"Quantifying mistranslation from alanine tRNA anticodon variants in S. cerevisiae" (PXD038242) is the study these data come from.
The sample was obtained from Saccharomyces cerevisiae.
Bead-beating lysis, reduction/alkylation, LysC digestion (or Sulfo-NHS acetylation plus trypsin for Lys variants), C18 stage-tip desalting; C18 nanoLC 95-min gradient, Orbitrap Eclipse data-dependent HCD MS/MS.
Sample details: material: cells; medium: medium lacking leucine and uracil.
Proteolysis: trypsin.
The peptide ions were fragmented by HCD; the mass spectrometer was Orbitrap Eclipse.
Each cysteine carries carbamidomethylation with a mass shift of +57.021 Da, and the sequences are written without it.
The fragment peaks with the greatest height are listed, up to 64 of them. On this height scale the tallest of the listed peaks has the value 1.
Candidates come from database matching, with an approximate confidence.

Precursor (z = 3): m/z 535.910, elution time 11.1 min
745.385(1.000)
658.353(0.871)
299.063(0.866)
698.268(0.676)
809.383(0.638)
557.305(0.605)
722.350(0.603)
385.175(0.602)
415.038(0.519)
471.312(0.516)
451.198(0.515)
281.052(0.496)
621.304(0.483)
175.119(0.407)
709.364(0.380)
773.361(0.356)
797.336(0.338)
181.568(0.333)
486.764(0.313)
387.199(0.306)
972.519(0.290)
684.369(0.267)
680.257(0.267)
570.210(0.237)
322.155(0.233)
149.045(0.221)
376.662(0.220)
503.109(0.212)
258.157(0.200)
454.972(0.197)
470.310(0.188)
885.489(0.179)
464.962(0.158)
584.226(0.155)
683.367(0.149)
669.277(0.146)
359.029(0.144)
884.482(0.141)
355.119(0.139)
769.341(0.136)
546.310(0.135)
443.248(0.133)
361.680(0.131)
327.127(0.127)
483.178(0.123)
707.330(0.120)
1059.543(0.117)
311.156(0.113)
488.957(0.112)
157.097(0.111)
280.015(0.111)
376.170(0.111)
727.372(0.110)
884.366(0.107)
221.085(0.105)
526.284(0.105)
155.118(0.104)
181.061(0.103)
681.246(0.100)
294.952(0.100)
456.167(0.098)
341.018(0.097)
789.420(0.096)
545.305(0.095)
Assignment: GAGCHTNVSTK(ac)EM(ox)R
Match probability: 0.99
Other contenders: none
Modifications: acetylation on K11 and oxidation on M13 | Backbone bonds with an ion: 9 of 13 | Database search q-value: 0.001 | Peptide ends: one end was not made by the enzyme
Ion assignments:
- y1, 175.119
- y2-64, 258.157
- y4^2+, 311.156
- y2, 322.155
- int GCH, 355.119
- y5^2+, 361.680
- y3-64, 387.199
- y3, 451.198
- int GCHT, 456.167
- b5, 483.178
- y4-64, 557.305
- b6, 584.226
- y4, 621.304
- y5-64, 658.353
- b7-18, 680.257
- b7-17, 681.246
- b7, 698.268
- y5, 722.350
- y6-64, 745.385
- a8, 769.341
- b8, 797.336
- y6, 809.383
- b9, 884.366
- y9-64, 1059.543